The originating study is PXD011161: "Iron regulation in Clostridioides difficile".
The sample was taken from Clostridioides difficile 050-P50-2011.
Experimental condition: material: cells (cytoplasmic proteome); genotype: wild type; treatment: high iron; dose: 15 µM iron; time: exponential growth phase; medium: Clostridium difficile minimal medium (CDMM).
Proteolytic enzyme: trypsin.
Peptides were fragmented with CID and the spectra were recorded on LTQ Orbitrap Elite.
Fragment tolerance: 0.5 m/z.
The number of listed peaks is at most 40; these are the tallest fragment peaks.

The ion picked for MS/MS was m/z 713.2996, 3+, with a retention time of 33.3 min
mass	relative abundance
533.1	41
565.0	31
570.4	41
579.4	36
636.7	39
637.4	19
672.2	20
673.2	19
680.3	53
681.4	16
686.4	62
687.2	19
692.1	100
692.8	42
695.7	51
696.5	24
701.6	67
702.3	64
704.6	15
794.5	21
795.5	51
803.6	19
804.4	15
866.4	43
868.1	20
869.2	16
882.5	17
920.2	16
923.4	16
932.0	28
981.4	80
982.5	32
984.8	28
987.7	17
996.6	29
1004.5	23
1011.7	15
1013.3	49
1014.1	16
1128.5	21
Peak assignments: y(5) (680.3) | y(6) +W (866.4) | y(7) +D (981.4) | y(8) +M(ox) (1128.5) | y(8)^2+ (565.0) | y(10)^2+ +SQ (672.2) | y(15)^2+ (920.2) | y(16)^2+ +E (984.8) | y(17)^2+ +G (1013.3) | b(8) (795.5) | b(9) +S (882.5) | b(11)^2+ +QM(ox) (579.4) | b(12)^2+ +D (636.7) | b(14)^2+ +WM(ox) (803.6) | b(15)^2+ +E (868.1) | b(16)^2+ +Q (932.0) | b(17)^2+ +E (996.6) | b(11)-H2O^2+ (570.4) | b(14)-H2O^2+ (794.5) | y(5) isotope (681.4) | y(7) isotope (982.5)
Sequences that fit:
- IGETHEGASQM(ox)DWM(ox)EQEK: 99%
Modified residues: oxidation on M11 and oxidation on M14
Elemental formula: C87H132N24O35S2
Precursor mass error: +1.9 ppm
Matched intensity: 52%
Measured neutral mass: 2136.877 Da
Stretches of unproven order: T4-A8